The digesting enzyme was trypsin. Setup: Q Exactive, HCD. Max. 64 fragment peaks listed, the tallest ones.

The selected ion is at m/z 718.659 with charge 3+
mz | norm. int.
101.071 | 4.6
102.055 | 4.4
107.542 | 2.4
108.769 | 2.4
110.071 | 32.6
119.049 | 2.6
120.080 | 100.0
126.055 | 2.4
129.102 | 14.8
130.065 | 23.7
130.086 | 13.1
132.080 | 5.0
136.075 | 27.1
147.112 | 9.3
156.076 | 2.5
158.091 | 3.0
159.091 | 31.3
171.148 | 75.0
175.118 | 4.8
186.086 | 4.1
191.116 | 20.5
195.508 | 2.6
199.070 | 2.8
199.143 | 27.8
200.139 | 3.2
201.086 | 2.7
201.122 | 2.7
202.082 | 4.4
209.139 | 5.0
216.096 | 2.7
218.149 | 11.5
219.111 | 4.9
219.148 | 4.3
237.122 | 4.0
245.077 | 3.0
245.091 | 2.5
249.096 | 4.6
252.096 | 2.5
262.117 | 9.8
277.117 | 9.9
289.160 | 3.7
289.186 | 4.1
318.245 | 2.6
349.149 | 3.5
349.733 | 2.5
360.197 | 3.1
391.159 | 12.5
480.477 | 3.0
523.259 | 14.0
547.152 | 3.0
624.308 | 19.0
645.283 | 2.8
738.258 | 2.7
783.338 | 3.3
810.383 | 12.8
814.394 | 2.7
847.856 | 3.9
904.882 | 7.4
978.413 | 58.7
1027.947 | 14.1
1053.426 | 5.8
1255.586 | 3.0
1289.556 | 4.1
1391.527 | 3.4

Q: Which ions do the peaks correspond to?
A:
y1+	147.11
y2+	218.15
y3+	289.19
y9+	1053.43
y11+	1289.56
y11++	645.28
y13++	783.34
y14++	847.86
y15++	904.88
y16++	978.41
y17++	1027.95
b2+	199.14
y1-H2O+	129.10
y1-NH3+	130.09
y2-H2O+	200.14
y2-NH3+	201.12
a2+	171.15
internal-EA	201.09
internal-DE	245.08
internal-FN	262.12
internal-EF	277.12
internal-FNE	391.16
Imm-E	102.06
Imm-H	110.07
Imm-F	120.08

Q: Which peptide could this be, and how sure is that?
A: VVFNEFEHVDEDEFEAAK - confident, 99%